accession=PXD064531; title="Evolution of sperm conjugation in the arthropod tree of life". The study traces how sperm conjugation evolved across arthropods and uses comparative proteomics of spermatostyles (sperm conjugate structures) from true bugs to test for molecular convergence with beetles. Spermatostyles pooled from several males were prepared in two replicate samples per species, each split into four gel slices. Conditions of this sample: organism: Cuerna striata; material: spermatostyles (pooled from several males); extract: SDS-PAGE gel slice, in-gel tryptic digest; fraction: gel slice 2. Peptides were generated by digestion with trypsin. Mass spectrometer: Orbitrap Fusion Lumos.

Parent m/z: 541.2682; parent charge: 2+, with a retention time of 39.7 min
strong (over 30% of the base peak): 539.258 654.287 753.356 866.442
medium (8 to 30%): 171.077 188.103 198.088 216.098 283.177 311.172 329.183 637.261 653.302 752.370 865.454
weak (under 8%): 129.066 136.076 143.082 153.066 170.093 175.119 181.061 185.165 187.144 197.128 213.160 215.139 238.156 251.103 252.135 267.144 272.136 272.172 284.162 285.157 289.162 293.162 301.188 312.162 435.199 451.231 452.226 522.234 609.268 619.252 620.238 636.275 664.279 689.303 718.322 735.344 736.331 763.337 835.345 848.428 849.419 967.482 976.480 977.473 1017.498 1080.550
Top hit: NTIVN[Deamidated]SYNR (prob. 99%)
Theoretical neutral mass: 1080.5200 Da; Precursor error: +1.7 ppm; Intensity explained: 77%; Bonds covered: 8 of 8; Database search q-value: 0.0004; Order not shown by the fragments: none
Fragment annotation: 753.356 (y6), 654.287 (y5), 539.258 (y4), 866.442 (y7), 216.098 (b2), 198.088 (b2-H2O), 188.103 (a2), 311.172 (b3-H2O), 329.183 (b3), 637.261 (y5-NH3), 175.119 (y1), 736.331 (y6-NH3), 735.344 (y6-H2O), 636.275 (y5-H2O), 187.144 (internal-TI-CO), 452.226 (y3), 272.136 (y2-NH3), 185.165 (internal-IV-CO), 522.234 (y4-NH3), 215.139 (internal-TI), 301.188 (a3), 435.199 (y3-NH3), 197.128 (internal-TI-H2O), 136.076 (imm Y), 848.428 (y7-H2O), 849.419 (y7-NH3), 251.103 (internal-SY), 289.162 (y2), 213.160 (internal-IV), 967.482 (y8)